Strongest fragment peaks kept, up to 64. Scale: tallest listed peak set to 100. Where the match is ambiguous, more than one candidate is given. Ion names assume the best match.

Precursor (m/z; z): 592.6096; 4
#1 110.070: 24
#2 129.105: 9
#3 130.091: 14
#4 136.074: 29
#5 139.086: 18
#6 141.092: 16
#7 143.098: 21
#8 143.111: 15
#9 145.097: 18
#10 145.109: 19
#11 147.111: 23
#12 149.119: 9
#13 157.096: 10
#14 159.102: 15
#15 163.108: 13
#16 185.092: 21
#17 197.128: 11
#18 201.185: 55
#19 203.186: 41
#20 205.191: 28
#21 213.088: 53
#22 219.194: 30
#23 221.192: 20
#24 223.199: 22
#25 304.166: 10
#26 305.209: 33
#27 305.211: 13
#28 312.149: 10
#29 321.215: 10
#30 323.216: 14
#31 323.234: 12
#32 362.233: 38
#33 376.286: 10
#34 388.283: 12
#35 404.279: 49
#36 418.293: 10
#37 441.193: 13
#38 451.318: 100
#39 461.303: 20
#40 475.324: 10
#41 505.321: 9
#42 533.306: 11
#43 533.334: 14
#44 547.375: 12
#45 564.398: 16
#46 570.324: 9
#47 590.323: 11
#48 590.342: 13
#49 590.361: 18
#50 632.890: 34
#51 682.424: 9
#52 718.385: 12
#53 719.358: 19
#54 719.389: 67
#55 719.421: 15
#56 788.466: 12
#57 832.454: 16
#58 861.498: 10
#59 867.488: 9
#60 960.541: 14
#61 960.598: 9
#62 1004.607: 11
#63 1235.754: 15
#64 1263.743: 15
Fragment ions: 451.318 y1; 564.398 y2; 1004.607 y6; 404.279 b1; 533.334 b2; 590.342 b3; 719.389 b4; 632.890 b6²⁺; 682.424 b7²⁺; 788.466 b9²⁺; 547.375 y2-NH3; 376.286 a1; 505.321 a2; 305.211 tag ion
Top candidate: [iTRAQ8plex]-VEGEIK[iTRAQ8plex]VPDVELK[iTRAQ8plex]
Confidence: 0.90
Other candidates: [iTRAQ8plex]-VEGEIK[iTRAQ8plex]VPEVDIK[iTRAQ8plex] - 0.10
More than one peptide fits the precursor and some of the fragments.
Mods: an iTRAQ 8-plex tag on the N-terminus, an iTRAQ 8-plex tag on K6 and an iTRAQ 8-plex tag on K13
Molecular formula: C86[13C]21H183N24[15N]3O31
Calculated monoisotopic mass: 2366.4189 Da
Matched intensity: 29%
Cleavages seen: 9 of 12
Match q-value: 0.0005
Organism: Felis catus
Residues whose order the peaks leave open: I5-K6, P8-D9, V10-E11

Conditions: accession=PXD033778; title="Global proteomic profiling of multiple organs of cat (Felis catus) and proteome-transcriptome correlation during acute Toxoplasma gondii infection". Sample from Felis catus. Protease used: trypsin. Instrument: TripleTOF 5600.